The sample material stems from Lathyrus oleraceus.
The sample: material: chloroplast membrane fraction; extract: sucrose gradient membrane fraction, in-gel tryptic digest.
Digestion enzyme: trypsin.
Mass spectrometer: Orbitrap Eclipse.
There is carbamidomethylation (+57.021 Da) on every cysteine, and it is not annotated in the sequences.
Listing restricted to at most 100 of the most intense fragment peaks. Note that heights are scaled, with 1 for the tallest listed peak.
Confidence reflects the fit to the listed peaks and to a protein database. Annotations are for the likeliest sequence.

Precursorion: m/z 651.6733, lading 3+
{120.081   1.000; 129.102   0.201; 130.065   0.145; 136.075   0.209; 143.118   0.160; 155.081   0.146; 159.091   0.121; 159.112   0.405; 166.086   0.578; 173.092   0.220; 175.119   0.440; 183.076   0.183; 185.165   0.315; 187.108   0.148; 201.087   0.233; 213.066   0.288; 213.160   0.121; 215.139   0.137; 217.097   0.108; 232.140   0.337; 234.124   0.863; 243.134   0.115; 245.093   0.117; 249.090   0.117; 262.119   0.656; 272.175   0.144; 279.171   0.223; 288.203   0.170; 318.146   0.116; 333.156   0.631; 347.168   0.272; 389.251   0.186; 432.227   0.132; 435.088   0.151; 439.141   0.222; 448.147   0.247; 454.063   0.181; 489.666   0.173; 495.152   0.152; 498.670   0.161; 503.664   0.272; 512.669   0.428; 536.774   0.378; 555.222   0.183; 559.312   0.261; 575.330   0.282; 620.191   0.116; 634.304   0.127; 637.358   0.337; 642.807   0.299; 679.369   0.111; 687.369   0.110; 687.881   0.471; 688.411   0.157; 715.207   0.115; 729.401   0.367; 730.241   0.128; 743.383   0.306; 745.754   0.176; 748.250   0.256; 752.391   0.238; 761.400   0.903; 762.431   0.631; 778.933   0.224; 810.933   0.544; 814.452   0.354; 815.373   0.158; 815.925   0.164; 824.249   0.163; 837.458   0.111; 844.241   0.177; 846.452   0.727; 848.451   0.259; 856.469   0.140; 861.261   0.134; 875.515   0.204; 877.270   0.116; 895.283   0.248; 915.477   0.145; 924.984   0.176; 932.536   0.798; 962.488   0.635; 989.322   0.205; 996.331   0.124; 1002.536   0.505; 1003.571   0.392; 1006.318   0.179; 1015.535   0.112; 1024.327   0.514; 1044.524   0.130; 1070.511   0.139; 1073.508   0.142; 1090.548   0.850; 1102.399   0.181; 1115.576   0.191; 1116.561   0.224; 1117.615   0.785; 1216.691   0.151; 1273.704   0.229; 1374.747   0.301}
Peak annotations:
* 120.081 = immonium F
* 175.119 = y1
* 234.124 = a2
* 245.093 = b2-17
* 262.119 = b2
* 333.156 = b3
* 432.227 = b4
* 559.312 = y10^2+
* 637.358 = y12^2+
* 679.369 = y13-17^2+
* 687.881 = y13^2+
* 729.401 = y14-64^2+
* 752.391 = y14-18^2+
* 761.400 = y14^2+
* 762.431 = y6
* 778.933 = y15-64^2+
* 810.933 = y15^2+
* 814.452 = y16-64^2+
* 846.452 = y16^2+
* 875.515 = y7
* 932.536 = y8
* 1003.571 = y9
* 1117.615 = y10
* 1216.691 = y11
* 1273.704 = y12
* 1374.747 = y13
Match: NFAVM(ox)TGVNAGISCVLKR (almost certain, 99%)
Precursor mass error: +0.5 ppm
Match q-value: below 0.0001
Neutral mass: 1951.998 Da